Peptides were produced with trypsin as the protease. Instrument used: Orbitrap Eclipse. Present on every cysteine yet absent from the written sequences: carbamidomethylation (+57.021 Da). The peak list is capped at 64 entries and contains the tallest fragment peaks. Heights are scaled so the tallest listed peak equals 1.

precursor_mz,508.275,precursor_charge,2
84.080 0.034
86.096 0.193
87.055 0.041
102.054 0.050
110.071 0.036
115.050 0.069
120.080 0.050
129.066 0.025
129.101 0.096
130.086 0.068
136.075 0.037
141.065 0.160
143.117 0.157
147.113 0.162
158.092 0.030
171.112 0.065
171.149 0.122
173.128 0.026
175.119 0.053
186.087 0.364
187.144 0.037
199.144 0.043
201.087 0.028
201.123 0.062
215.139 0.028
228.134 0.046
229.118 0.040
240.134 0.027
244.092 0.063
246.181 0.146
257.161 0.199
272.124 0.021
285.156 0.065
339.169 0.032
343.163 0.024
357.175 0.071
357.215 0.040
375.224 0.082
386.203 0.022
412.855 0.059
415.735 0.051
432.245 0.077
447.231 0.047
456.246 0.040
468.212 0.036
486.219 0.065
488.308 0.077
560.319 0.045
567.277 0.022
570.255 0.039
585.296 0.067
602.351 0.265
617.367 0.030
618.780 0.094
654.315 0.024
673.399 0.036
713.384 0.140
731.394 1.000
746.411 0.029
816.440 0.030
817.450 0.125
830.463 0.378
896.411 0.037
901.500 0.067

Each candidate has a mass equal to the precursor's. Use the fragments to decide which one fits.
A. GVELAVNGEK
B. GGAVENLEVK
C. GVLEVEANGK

Answer B: GGAVENLEVK. Matched b and y ions stand at 1 for A, 12 for B and 1 for C.

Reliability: confident
Labelled peaks: 147.113: y(1), 246.181: y(2), 375.224: y(3), 488.308: y(4), 602.351: y(5), 731.394: y(6), 830.463: y(7), 415.735: y(7)++, 901.500: y(8), 115.050: b(2), 186.087: b(3), 285.156: b(4), 129.101: y(1)-H2O, 130.086: y(1)-NH3, 357.215: y(3)-H2O, 713.384: y(6)-H2O, 87.055: a(2), 158.092: a(3), 257.161: a(4), 129.066: int GA, 143.117: int AV-CO, 171.112: int AV, 201.123: int VE-CO, 228.134: int NL, 229.118: int VE, 244.092: int EN, 339.169: int ENL-H2O, 343.163: int VEN, 357.175: int ENL, 456.246: int VENL, 486.219: int ENLE, 84.080: K-NH3 immonium, 86.096: L/I immonium, 102.054: E immonium